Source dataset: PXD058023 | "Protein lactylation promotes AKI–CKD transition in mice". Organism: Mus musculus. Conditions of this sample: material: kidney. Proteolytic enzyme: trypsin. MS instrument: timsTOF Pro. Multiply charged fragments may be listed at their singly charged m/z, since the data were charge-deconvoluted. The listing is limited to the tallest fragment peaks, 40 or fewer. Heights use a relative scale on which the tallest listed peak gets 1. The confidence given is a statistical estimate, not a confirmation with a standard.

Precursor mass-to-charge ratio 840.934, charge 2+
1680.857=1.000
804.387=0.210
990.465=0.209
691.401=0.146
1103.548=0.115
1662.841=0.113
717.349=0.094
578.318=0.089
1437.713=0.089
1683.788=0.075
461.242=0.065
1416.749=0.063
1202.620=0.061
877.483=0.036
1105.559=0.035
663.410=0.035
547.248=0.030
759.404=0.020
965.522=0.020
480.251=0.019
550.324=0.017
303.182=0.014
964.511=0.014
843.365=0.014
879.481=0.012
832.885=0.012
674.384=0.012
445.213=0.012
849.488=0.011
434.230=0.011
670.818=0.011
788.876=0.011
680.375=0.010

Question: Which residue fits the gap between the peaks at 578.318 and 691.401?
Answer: The distance between the peaks is 113.083, which fits the residue mass of leucine or isoleucine (L/I), 113.084.

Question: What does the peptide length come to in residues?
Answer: Its length is 13 residues.

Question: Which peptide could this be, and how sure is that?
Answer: YTK[hydroxyisobutyryl]VLWSGLEDQR
Estimated probability: 90%

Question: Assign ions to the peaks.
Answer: 303.182 [y2] | 547.248 [y4] | 717.349 [y6] | 804.387 [y7] | 990.465 [y8] | 1103.548 [y9] | 1202.620 [y10] | 1416.749 [y11] | 759.404 [y12++] | 578.318 [b4] | 691.401 [b5] | 877.483 [b6] | 964.511 [b7] | 461.242 [b3-H2O] | 674.384 [b5-NH3] | 550.324 [a4] | 663.410 [a5] | 849.488 [a6] | 1680.857 [precursor]

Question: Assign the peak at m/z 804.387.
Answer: m/z 804.387 is y7: the last 7 residues (SGLEDQR), charge 1+.

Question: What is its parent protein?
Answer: Integrin alpha-3 (Itga3, Q62470), residues 144 to 156.